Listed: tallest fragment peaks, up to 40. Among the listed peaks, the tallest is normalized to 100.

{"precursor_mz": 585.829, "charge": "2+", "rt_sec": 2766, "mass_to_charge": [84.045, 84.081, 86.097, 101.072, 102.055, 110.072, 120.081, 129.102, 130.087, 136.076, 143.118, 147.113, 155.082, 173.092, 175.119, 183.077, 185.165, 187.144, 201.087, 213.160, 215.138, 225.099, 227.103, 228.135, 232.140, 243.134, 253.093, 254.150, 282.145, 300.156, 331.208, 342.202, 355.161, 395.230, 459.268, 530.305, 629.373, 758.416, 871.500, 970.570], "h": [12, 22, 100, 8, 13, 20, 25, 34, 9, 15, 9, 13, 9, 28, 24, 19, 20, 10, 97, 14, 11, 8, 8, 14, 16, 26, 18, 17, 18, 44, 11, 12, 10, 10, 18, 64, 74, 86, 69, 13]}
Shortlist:
- EAVLEVAQVGR (99%)
Mods: none | Elemental formula: C50H87N15O17 | Matched intensity: 78% | From protein: DNA repair protein (MXAN_3572, Q1D6G1) | Order not fixed by the main ion series: E1-A2
Peak labels: Imm-L/I at 86.097, b2 at 201.087, y7 at 758.416, y6 at 629.373, y8 at 871.500, y5 at 530.305, b3 at 300.156, a2 at 173.092, int(LE) at 243.134, y1 at 175.119, int(VL-CO) at 185.165, b2-H2O at 183.077, y4 at 459.268, b3-H2O at 282.145, y2 at 232.140, int(VL) at 213.160, int(QV) at 228.135, a1 at 102.055, y9 at 970.570, int(VLE) at 342.202, Imm-E-H2O at 84.045, int(LE-CO) at 215.138, y3 at 331.208, b4-H2O at 395.230, Imm-Q at 101.072

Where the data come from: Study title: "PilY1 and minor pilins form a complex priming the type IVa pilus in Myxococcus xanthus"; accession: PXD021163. Organism: Myxococcus xanthus DK 1622. The enzyme used for digestion was trypsin. Acquisition instrument: Q Exactive.